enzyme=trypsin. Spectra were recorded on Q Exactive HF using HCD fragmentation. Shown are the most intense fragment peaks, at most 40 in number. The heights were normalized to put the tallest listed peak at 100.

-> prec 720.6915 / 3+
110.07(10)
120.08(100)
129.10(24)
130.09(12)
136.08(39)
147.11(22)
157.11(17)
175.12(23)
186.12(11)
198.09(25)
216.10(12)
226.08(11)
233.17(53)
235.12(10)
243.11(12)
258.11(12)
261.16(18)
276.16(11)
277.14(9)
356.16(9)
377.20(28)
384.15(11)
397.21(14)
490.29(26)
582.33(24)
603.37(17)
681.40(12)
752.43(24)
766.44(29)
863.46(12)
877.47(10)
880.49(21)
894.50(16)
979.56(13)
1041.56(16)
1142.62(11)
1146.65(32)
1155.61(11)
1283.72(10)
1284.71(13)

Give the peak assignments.
120.08 is imm F, 233.17 is a2, 136.08 is imm Y, 490.29 is y8(2+), 752.43 is y6, 582.33 is y4, 129.10 is y1-H2O, 147.11 is y1, 880.49 is y7, 261.16 is b2, 397.21 is y3, 979.56 is y8, 863.46 is y7-NH3, 681.40 is y5, 243.11 is int(NQ), 258.11 is int(QE), 130.09 is y1-NH3, 1142.62 is y9

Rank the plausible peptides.
FLENQEQEYVQAVK(+57.02)SYK 90%

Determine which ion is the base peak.
m/z 120.08 is assigned as imm F, that is, the immonium ion of phenylalanine.

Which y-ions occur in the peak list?
y1, y3, y4, y5, y6, y7, y8 and y9.